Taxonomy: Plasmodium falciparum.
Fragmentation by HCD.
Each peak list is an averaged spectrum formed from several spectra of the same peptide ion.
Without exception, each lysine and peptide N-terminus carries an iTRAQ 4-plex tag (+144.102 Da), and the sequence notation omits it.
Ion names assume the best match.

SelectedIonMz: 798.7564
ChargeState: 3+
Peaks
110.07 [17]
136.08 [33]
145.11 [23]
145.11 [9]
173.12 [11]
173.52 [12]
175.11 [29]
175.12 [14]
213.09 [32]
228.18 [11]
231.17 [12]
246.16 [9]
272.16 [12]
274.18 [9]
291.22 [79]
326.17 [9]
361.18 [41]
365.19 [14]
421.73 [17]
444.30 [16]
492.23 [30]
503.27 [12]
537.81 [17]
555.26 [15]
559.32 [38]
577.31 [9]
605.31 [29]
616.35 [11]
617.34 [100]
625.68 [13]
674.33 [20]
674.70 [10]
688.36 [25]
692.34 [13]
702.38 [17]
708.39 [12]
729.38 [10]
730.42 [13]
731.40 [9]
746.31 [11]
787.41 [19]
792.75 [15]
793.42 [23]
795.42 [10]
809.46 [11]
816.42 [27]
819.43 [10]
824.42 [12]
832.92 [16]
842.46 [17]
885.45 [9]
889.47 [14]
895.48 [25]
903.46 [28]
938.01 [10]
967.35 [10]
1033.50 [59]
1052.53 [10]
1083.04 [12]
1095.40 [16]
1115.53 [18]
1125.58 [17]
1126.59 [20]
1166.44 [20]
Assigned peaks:
* 145.11 = whole tag
* 246.16 = b1
* 291.22 = y1
* 361.18 = b2
* 492.23 = b3
* 503.27 = y3-NH3
* 577.31 = a4
* 605.31 = b4
* 617.34 = y4
* 674.33 = b5-H2O
* 692.34 = b5
* 730.42 = y5
* 731.40 = y10++
* 787.41 = b6-H2O
* 792.75 = prec-H2O+++
* 795.42 = y11++
* 824.42 = b12-NH3++
* 832.92 = b12++
* 889.47 = b13++
* 895.48 = y13++
* 1052.53 = b16++
Match: TDMLSLQNEESKIPNDK
Probability: 99%
Could also be: n/a
Mods: only the fixed ones | Chemical formula: C93[13C]9H172N25[15N]3O35S | Calculated monoisotopic mass: 2393.2474 Da | Backbone bonds with an ion: 10 of 16